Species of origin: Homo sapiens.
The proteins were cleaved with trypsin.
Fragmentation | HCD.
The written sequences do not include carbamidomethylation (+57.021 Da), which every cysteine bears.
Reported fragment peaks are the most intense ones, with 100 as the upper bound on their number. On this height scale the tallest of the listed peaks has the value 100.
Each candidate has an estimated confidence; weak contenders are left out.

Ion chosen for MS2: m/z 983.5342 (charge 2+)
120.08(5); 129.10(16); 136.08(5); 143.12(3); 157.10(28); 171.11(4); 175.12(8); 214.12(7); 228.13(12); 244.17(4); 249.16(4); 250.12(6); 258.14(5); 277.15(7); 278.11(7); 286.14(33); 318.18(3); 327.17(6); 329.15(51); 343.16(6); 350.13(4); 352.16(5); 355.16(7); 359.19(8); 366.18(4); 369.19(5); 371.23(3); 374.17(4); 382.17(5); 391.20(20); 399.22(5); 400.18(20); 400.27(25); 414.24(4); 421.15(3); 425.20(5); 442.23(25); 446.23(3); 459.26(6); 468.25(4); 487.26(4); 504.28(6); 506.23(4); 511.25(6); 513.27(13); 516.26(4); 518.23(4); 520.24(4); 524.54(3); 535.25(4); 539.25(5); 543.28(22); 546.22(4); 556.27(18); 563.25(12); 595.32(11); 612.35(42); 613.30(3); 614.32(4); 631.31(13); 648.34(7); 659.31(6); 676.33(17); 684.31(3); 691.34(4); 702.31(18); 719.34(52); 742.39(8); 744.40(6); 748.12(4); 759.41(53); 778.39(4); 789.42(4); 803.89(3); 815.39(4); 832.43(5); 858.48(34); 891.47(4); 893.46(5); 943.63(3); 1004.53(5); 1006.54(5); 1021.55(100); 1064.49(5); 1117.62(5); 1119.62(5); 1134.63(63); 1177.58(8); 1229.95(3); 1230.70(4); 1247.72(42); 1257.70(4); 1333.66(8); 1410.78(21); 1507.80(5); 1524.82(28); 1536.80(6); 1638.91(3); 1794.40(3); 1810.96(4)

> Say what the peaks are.
y2 +PK 244.17, y3 +R 400.27, y5 +PD 612.35, y6 +F 759.41, y7 +V 858.48, y8 +Y 1021.55, y9 +I 1134.63, y10 +L 1247.72, y11 +Y 1410.78, y12 +N 1524.82, b1 +[Carbamyl]-L 157.10, b2 +G 214.12, b3 +D 329.15, b4 +L 442.23, b5 +N 556.27, b6 +Y 719.34, b7 +L 832.43, y5-NH3 595.32, y6-NH3 742.39, y10-NH3 1230.70, y12-NH3 1507.80, b5-NH3 539.25, b6-NH3 702.31, b7-NH3 815.39, a1 129.10, a4 414.24, a6 691.34, internal-LN 228.13, internal-YL-CO 249.16, internal-NY-CO 250.12, internal-YL 277.15, internal-NY 278.11, internal-GDL 286.14, internal-DLN 343.16, internal-PDR 369.19, internal-LNY 391.20, internal-GDLN 400.18, internal-LNYL 504.28, internal-DLNY 506.23, internal-FPDR 516.26, imm. F 120.08, imm. Y 136.08

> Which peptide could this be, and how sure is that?
[Carbamyl]-LGDLNYLIYVFPDRPK
Estimated probability: 90%

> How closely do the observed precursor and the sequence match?
Error in ppm: +9.1 (calculated m/z 983.5253).